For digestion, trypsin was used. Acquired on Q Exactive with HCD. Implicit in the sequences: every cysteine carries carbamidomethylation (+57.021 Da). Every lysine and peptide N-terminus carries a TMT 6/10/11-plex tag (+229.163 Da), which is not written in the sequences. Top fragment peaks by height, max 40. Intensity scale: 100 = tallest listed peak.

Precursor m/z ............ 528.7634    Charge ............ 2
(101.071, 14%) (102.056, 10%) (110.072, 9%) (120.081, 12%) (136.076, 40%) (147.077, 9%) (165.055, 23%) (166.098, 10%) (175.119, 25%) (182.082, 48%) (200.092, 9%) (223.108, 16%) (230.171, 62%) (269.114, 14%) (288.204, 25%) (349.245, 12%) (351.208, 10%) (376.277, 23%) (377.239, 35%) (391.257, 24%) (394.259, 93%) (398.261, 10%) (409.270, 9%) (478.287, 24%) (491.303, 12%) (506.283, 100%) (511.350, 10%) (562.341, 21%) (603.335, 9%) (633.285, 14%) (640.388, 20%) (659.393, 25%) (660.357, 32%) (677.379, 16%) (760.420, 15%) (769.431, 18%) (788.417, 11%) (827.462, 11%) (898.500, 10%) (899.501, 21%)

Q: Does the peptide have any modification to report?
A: None to report.

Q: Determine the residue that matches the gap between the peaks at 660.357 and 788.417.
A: The interval measures 128.060 and matches glutamine (Q), residue mass 128.059.

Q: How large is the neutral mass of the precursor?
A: That works out to 1055.512 Da: (m/z − 1.00728) × 2.

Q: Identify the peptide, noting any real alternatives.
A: FEPGQSY
How sure: 99%

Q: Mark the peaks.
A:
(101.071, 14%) [Imm-Q] (102.056, 10%) [Imm-E] (110.072, 9%) [unknown] (120.081, 12%) [Imm-F] (136.076, 40%) [Imm-Y] (147.077, 9%) [unknown] (165.055, 23%) [unknown] (166.098, 10%) [unknown] (175.119, 25%) [unknown] (182.082, 48%) [y1] (200.092, 9%) [unknown] (223.108, 16%) [unknown] (230.171, 62%) [tag ion] (269.114, 14%) [y2] (288.204, 25%) [unknown] (349.245, 12%) [a1] (351.208, 10%) [unknown] (376.277, 23%) [unknown] (377.239, 35%) [b1] (391.257, 24%) [unknown] (394.259, 93%) [unknown] (398.261, 10%) [unknown] (409.270, 9%) [unknown] (478.287, 24%) [a2] (491.303, 12%) [unknown] (506.283, 100%) [b2] (511.350, 10%) [unknown] (562.341, 21%) [unknown] (603.335, 9%) [b3] (633.285, 14%) [unknown] (640.388, 20%) [unknown] (659.393, 25%) [unknown] (660.357, 32%) [b4] (677.379, 16%) [unknown] (760.420, 15%) [a5] (769.431, 18%) [unknown] (788.417, 11%) [b5] (827.462, 11%) [unknown] (898.500, 10%) [unknown] (899.501, 21%) [unknown]

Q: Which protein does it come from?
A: Collagen alpha-1(VI) chain (COL6A1, P12109), residues 653 to 659.